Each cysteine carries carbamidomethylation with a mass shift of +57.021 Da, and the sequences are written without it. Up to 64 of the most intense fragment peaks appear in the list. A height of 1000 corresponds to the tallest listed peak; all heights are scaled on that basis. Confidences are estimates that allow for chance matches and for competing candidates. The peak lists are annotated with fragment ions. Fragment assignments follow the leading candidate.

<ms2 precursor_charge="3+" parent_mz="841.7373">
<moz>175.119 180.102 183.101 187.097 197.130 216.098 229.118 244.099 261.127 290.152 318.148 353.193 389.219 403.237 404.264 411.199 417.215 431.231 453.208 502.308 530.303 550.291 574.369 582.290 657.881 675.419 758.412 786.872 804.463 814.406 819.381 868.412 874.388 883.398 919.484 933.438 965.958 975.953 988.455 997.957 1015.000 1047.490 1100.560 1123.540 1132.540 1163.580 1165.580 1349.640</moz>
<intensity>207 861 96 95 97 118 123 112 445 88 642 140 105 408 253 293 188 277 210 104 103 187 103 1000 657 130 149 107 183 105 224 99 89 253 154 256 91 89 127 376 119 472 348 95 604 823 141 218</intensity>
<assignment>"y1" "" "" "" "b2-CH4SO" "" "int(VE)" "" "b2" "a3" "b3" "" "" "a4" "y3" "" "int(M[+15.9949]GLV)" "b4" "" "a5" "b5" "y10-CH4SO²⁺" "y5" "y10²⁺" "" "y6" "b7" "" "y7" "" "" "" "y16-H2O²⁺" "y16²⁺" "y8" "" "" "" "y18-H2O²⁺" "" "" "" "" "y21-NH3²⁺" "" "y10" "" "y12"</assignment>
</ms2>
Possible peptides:
* IM[+15.9949]GLVEVEGTEGEPM[+15.9949]DETAVTKR, 99%
Molecular formula: C104H175N27O41S2
Intensity explained: 53%
Cleavages seen: 13 of 22
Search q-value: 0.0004
Observed mass: 2522.190 Da
Order not fixed by the main ion series: I1-M2, E6-V7, E8-E11, G12-E13, P14-M15, A19-V20, T21-K22

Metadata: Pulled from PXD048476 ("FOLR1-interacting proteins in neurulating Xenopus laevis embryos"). Sample organism: Xenopus laevis. Enzyme: trypsin. The peptides were measured on Q Exactive.